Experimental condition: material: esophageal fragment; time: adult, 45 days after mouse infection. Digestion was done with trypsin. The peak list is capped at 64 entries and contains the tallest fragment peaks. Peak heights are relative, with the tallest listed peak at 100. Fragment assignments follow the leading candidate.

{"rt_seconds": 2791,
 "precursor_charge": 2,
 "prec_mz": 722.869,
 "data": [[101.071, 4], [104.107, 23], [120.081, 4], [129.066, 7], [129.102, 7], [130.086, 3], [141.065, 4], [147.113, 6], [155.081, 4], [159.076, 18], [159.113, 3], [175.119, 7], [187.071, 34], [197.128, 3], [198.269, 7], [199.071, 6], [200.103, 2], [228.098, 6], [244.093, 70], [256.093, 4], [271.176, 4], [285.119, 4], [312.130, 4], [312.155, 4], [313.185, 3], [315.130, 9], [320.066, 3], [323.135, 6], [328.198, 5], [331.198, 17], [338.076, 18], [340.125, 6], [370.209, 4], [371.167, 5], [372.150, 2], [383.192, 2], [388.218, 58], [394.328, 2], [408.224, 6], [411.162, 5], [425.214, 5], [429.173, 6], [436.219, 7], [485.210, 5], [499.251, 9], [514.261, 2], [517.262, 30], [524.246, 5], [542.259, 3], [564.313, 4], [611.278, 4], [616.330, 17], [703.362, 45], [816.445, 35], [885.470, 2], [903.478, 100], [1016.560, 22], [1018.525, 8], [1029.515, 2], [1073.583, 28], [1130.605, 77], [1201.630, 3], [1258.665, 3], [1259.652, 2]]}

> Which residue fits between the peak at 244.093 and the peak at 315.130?
The distance between the peaks is 71.037, which fits the residue mass of alanine (A), 71.037.

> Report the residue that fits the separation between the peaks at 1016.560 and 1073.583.
The match is glycine (G): gap 57.023, residue mass 57.021.

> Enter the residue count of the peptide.
16 residues long.

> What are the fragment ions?
147.113: y1, 331.198: y3, 388.218: y4, 517.262: y5, 616.330: y6, 703.362: y7, 816.445: y8, 903.478: y9, 1016.560: y10, 1073.583: y11, 1130.605: y12, 1258.665: y14, 187.071: b2, 244.093: b3, 315.130: b4, 372.150: b5, 429.173: b6, 542.259: b7, 129.102: y1-18, 130.086: y1-17, 313.185: y3-18, 370.209: y4-18, 499.251: y5-18, 885.470: y9-18, 411.162: b6-18, 524.246: b7-18, 611.278: b8-18, 159.076: a2, 514.261: a7, 101.071: internal AG-28, 129.066: internal AG, 155.081: internal GP, 200.103: internal AGA, 383.192: internal VEGP

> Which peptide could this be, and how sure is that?
1) DAGAGGLSLSVEGPSK 99%

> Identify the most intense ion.
m/z 903.478 is due to y9, that is, the last 9 residues (SLSVEGPSK), charge 1+.